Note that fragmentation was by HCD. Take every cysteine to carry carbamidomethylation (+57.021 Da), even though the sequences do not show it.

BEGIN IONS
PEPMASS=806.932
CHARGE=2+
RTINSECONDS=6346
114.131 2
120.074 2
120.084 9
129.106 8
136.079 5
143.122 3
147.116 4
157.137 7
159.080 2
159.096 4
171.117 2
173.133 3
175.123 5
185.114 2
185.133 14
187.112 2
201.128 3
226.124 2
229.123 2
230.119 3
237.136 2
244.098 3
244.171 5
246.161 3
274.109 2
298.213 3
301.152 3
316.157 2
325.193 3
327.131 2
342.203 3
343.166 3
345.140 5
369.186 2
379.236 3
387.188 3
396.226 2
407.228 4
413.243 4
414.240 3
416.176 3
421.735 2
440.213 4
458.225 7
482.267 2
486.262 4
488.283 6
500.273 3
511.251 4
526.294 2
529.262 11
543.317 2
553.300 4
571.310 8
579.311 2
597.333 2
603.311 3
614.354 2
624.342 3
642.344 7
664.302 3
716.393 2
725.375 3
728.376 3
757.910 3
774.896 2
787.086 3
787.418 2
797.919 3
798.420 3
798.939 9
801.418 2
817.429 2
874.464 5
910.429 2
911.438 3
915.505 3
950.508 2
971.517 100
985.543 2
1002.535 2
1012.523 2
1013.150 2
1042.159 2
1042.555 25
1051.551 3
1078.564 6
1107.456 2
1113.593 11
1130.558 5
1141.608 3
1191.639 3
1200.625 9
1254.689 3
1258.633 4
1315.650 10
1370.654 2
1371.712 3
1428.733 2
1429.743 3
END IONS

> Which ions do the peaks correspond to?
{"y(9)": 971.517, "y(10)": 1042.555, "y(11)": 1113.593, "y(13)": 1315.650, "y(12)": 1200.625, "b(6)": 571.310, "b(7)": 642.344, "y(4)": 488.283, "y(8)": 874.464, "internal DSAA": 345.140, "b(4)": 413.243, "y(9)^2+": 486.262, "b(6)-H2O": 553.300, "internal LDSA": 387.188, "b(3)": 298.213, "precursor-NH3^2+": 798.420, "b(7)-H2O": 624.342, "internal LLD": 342.203, "b(5)": 500.273, "precursor-H2O^2+": 797.919, "y(5)": 603.311, "y(14) 13C": 1429.743, "a(6)": 543.317, "y(14)": 1428.733, "a(7)": 614.354, "b(5)-H2O": 482.267, "y(6)": 716.393}

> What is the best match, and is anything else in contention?
ALLDSAAPGTLDLEAR (0.99)